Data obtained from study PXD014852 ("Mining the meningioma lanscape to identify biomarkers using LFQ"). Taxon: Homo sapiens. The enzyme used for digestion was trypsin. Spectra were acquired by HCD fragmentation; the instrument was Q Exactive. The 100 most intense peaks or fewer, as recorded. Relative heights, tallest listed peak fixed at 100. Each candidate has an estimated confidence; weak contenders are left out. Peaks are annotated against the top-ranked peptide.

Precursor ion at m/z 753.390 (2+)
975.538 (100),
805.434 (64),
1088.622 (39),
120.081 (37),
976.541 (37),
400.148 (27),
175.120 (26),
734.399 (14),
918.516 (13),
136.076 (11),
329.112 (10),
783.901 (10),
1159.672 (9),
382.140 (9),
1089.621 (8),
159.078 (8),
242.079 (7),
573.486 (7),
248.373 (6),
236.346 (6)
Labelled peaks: 175.120 y1; 734.399 y6; 805.434 y7; 918.516 y8; 975.538 y9; 1088.622 y10; 1159.672 y11; 242.079 b3-H2O; 329.112 b4-H2O; 400.148 b5-H2O; 159.078 internal-SA; 120.081 immonium F; 976.541 y9 iso1; 1089.621 y10 iso1
Rank 1: DGSSALGLANFNAIR
Estimated probability: 0.99
Chemical formula: C64H104N20O22 | Monoisotopic mass: 1504.7634 Da | Share of listed intensity explained: 89% | Protein match: Collagen alpha-3(VI) chain (COL6A3, P12111) | Location: 451-465 | Species: Homo sapiens | Precursor neutral mass: 1504.765 Da | Termini: one end was not made by the enzyme | Order taken from the database: D1-S4, N10-I14